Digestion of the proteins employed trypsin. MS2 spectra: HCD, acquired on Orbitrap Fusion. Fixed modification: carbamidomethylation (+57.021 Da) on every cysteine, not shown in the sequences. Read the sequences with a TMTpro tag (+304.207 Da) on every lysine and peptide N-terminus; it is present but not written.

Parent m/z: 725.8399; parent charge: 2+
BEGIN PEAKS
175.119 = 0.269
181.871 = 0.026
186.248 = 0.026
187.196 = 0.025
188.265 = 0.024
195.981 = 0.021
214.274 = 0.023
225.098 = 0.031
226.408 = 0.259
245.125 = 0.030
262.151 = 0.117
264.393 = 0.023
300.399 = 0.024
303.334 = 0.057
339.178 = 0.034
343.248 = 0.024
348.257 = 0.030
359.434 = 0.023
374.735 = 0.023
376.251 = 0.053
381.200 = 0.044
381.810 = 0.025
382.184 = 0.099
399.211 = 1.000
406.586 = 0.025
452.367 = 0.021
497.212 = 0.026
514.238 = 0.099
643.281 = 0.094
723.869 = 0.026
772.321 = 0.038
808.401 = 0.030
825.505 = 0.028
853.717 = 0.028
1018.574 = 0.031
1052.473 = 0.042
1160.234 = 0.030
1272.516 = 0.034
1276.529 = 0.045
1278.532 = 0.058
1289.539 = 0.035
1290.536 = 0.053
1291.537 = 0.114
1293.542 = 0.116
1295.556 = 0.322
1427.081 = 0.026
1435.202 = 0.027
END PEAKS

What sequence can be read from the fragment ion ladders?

The precursor at m/z 725.8399 with charge 2+ has a neutral mass of 1449.665 Da.

From the C-terminus, the y series, with water plus one proton (19.018) as its origin:
y1 175.119: +156.101 = R
y2 262.151: +87.032 = S
y3 399.211: +137.060 = H
y4 514.238: +115.027 = D
y5 643.281: +129.043 = E
y6 772.321: +129.040 = E
What is left from the last y ion to MH+: 678.35 = a gap (residues unknown)

Take a proton (1.007) as the start and read the b series from the N-terminus:
b1 376.251: +375.244 = A with the terminal +304.21
b 808.401: +432.150 = a gap (residues unknown)
b 1052.473: +244.072 = a gap that fits D + E, or M(+15.99) + P (order open)
From the end of the b ladder to the whole peptide (MH+, less water): 380.19 = a gap (residues unknown)

The complement of y 772.321 lies 303.11 from b 376.251: a gap (residues unknown)

These steps get as far as A[303.11 Da]EEDHSR, leaving the gaps open.

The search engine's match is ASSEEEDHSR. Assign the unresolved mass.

303.11 Da is SSE, whose residues add up to 303.107.
The whole peptide comes to 1449.666 Da, against 1449.665 measured.

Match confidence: 99%
Matched peaks:
m/z 399.211: y3+
m/z 175.119: y1+
m/z 262.151: y2+
m/z 514.238: y4+
m/z 382.184: y3-NH3+
m/z 643.281: y5+
m/z 376.251: b1+
m/z 381.200: y3-H2O+
m/z 1052.473: b7+
m/z 772.321: y6+
m/z 225.098: int. HS
m/z 348.257: a1+
m/z 245.125: y2-NH3+
m/z 808.401: b5+
m/z 497.212: y4-NH3+